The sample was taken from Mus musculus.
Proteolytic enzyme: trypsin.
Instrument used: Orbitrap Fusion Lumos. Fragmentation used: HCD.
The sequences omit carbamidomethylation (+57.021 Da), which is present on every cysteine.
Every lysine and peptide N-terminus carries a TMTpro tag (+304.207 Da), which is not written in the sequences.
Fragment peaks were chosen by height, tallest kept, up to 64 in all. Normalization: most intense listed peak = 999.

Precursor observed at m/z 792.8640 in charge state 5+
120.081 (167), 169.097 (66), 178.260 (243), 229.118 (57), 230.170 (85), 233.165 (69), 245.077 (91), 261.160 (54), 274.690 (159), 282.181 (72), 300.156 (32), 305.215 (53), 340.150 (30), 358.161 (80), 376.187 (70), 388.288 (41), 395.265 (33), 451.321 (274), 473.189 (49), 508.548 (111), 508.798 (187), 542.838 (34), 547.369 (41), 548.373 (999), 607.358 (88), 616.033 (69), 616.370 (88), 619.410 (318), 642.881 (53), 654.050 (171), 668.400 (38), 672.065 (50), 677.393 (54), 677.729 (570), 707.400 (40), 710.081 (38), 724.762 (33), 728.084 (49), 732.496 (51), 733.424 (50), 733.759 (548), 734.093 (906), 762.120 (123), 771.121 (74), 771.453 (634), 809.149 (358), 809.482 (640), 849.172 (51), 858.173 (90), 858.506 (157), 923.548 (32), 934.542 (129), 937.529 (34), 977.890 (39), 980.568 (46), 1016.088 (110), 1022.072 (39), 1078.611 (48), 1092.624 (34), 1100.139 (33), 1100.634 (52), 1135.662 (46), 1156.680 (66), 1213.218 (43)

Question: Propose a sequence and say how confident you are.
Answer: KAFEEAEKNAPAIIFIDELDAIAPK
Estimated confidence: 0.99
Runners-up: none

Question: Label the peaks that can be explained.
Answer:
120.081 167 Imm-F
169.097 66 internal-AP
178.260 243 unassigned
229.118 57 internal-ID
230.170 85 unassigned
233.165 69 internal-IF-CO
245.077 91 internal-DE
261.160 54 internal-IF
274.690 159 y2++
282.181 72 internal-PAI
300.156 32 internal-LDA
305.215 53 whole tag
340.150 30 internal-IDE-H2O
358.161 80 internal-IDE
376.187 70 internal-FID
388.288 41 unassigned
395.265 33 internal-PAII
451.321 274 y1
473.189 49 internal-DELD
508.548 111 unassigned
508.798 187 unassigned
542.838 34 b4++
547.369 41 unassigned
548.373 999 y2
607.358 88 b5++
616.033 69 b8+++
616.370 88 b8+++ isotope
619.410 318 y3
642.881 53 b6++
654.050 171 b9+++
668.400 38 unassigned
672.065 50 unassigned
677.393 54 unassigned
677.729 570 b10+++
707.400 40 b7++
710.081 38 b11+++
724.762 33 unassigned
728.084 49 unassigned
732.496 51 y4
733.424 50 unassigned
733.759 548 b12+++
734.093 906 b12+++ isotope
762.120 123 unassigned
771.121 74 unassigned
771.453 634 b13+++
809.149 358 b14+++
809.482 640 b14+++ isotope
849.172 51 unassigned
858.173 90 b15+++
858.506 157 b15+++ isotope
923.548 32 b8++
934.542 129 unassigned
937.529 34 unassigned
977.890 39 unassigned
980.568 46 b9++
1016.088 110 b10++
1022.072 39 unassigned
1078.611 48 unassigned
1092.624 34 unassigned
1100.139 33 b12++
1100.634 52 b12++ isotope
1135.662 46 unassigned
1156.680 66 b13++
1213.218 43 b14++

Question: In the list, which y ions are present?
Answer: y1, y2, y3 and y4.

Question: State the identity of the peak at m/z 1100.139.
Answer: The annotation at m/z 1100.139 is b12++, which stands for the first 12 residues (KAFEEAEKNAPA), charge 2+.

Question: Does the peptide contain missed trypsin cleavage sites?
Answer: Yes: after K1 and K8 (2 in all).

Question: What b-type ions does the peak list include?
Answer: b4, b5, b6, b7, b8, b9, b10, b11, b12, b13, b14 and b15.